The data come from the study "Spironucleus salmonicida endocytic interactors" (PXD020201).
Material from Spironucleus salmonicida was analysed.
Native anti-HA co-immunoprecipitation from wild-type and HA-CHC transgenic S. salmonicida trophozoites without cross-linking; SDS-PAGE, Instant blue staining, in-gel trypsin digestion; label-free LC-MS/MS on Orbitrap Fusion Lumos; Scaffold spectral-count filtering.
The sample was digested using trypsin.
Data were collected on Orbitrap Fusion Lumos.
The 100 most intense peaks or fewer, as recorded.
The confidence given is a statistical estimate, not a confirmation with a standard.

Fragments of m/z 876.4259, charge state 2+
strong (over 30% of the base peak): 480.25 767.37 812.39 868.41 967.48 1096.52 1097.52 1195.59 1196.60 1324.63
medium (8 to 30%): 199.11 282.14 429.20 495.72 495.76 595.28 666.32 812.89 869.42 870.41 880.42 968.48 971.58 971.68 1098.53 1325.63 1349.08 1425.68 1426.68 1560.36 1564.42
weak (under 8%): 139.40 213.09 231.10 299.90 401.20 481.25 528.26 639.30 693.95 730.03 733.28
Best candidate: GAPTTEVEVTTADGTFR, 99%
Elemental formula: C74H118N20O29
Theoretical neutral mass: 1750.8374 Da
Error: -0.1 ppm
Share of listed intensity explained: 82%
Backbone bonds with an ion: 11 of 16
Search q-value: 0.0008
Taxon: Spironucleus salmonicida
Neutral mass: 1750.837 Da
Stretches of unproven order: G1-A2, P3-T4, G14-R17
Labelled peaks:
- y4, 480.25
- y5, 595.28
- y6, 666.32
- y7, 767.37
- y8, 868.41
- y9, 967.48
- y10, 1096.52
- y11, 1195.59
- y12, 1324.63
- y13, 1425.68
- y15++, 812.39
- PT internal, 199.11
- TE-H2O internal, 213.09
- TE internal, 231.10
- PTTE internal, 429.20
- PTTEV internal, 528.26
- y4 isotope, 481.25
- y15++ isotope, 812.89
- y8 isotope, 869.42
- y8 2nd isotope, 870.41
- y9 isotope, 968.48
- y10 isotope, 1097.52
- y10 2nd isotope, 1098.53
- y11 isotope, 1196.60
- y12 isotope, 1325.63
- y13 isotope, 1426.68